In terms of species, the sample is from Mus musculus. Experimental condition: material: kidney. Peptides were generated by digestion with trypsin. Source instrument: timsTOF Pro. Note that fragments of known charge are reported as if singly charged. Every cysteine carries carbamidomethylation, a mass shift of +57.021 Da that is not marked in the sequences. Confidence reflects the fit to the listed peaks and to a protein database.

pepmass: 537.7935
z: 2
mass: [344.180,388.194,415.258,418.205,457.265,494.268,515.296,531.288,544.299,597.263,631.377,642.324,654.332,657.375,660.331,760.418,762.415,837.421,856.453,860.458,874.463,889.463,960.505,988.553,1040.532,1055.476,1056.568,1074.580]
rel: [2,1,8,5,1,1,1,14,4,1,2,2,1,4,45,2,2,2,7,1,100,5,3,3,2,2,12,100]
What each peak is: 418.205 y3 +NER; 531.288 y4 +L; 660.331 y5 +E; 874.463 y6 +K(hib); 415.258 b3 +SIK(hib); 544.299 b4 +E; 657.375 b5 +L; 642.324 y5-H2O; 856.453 y6-H2O; 1074.580 parent; 344.180 int(K(hib)E); 457.265 int(IK(hib)E)
Proposed peptide: SIK(hib)ELNER
Conf.: highly likely, 90%
Alternative assignments: none found
Molecular formula: C45H79N13O17; Calculated mass: 1073.5717 Da; Mass error: +0.7 ppm; Bonds covered: 4 of 7; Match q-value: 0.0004; Measured neutral mass: 1073.572 Da; Cleavage: one end was not made by the enzyme; Order taken from the database: S1-I2, N6-R8